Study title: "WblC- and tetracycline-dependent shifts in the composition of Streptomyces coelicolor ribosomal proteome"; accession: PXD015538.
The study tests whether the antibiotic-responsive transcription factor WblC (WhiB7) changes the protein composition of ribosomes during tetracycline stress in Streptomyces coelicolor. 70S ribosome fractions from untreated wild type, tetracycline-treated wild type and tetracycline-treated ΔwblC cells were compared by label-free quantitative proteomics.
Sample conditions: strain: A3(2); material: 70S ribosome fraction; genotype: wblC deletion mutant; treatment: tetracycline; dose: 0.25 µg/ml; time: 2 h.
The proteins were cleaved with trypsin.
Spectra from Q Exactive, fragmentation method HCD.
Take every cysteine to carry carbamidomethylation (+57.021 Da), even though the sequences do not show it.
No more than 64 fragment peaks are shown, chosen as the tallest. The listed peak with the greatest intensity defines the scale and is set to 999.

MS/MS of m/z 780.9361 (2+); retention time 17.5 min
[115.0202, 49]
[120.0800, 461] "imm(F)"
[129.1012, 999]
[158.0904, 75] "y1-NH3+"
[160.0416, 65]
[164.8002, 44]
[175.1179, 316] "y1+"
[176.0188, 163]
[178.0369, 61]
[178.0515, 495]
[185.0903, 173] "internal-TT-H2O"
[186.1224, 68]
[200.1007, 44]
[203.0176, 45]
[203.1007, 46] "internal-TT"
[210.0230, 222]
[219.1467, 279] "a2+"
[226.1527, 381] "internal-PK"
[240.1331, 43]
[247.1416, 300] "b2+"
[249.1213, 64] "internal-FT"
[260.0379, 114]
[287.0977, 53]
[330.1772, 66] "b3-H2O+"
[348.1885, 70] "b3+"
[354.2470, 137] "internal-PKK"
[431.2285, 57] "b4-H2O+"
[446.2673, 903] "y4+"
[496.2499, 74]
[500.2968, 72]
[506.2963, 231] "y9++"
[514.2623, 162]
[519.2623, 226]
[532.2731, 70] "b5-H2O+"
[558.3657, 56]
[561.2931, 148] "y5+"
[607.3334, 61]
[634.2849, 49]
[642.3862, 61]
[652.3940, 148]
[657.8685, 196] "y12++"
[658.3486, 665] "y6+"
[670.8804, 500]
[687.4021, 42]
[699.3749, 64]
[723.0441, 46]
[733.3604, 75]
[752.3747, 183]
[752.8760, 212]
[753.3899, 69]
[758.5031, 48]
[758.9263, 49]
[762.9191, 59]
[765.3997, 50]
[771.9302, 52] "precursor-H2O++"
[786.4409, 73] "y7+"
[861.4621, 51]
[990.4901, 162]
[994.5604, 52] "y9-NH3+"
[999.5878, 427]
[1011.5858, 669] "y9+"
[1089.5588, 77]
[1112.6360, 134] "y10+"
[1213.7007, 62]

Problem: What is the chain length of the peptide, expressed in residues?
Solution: Residues: 14.

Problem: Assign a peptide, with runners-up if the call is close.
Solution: VFTTTPKKPN[+0.9840]SALR 99%

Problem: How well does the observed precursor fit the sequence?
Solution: Against the calculated m/z of 780.9408, the error is -6.1 ppm.

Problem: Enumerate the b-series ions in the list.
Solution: b2 and b3.

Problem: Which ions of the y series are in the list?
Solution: y1, y4, y5, y6, y7, y9, y10 and y12.

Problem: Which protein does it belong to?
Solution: Small ribosomal subunit protein uS12 (rpsL, P0A4A3), residues 37 to 50.